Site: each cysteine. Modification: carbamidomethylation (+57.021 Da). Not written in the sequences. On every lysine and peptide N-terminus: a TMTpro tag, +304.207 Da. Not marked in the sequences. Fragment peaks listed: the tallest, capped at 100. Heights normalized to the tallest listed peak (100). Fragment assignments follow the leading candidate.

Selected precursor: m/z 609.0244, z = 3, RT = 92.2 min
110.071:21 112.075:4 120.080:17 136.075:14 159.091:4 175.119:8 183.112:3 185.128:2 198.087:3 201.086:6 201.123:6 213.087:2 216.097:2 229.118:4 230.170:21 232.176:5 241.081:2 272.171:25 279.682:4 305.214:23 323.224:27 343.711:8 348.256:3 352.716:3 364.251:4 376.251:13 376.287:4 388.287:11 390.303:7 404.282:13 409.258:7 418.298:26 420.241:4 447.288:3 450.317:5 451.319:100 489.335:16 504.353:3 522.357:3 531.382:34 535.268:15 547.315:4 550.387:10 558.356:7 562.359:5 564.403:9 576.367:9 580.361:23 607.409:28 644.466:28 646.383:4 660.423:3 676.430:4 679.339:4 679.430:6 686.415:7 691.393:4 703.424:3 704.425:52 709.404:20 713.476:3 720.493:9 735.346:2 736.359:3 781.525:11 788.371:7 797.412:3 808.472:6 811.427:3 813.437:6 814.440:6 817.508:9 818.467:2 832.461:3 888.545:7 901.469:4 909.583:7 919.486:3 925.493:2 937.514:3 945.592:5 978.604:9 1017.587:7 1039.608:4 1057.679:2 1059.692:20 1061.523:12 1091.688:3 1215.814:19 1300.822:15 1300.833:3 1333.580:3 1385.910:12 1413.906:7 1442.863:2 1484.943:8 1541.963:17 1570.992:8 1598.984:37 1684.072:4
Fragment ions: y(1) = 451.319, y(2) = 580.361, y(3) = 709.404, y(4) = 808.472, y(5) = 937.514, b(1) = 376.251, b(2) = 489.335, b(3) = 576.367, b(4) = 704.425, b(5) = 817.508, b(6) = 888.545, b(7) = 1017.587, y(3)-H2O = 691.393, b(3)-H2O = 558.356, b(4)-H2O = 686.415, a(1) = 348.256, a(4) = 676.430, whole tag = 305.214
Putative peptide: ALSQLAEVEEK - confident, 99%
Chemical formula: C68[13C]14H139N15[15N]4O26; Calculated mass: 1824.0490 Da; Explained intensity: 31%; Backbone bonds with an ion: 10 of 10; Precursor neutral mass: 1824.051 Da

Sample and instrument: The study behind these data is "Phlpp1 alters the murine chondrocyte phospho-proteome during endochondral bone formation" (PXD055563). The material is from Mus musculus. The protease used was trypsin. Tandem mass spectra were obtained on Orbitrap Fusion Lumos.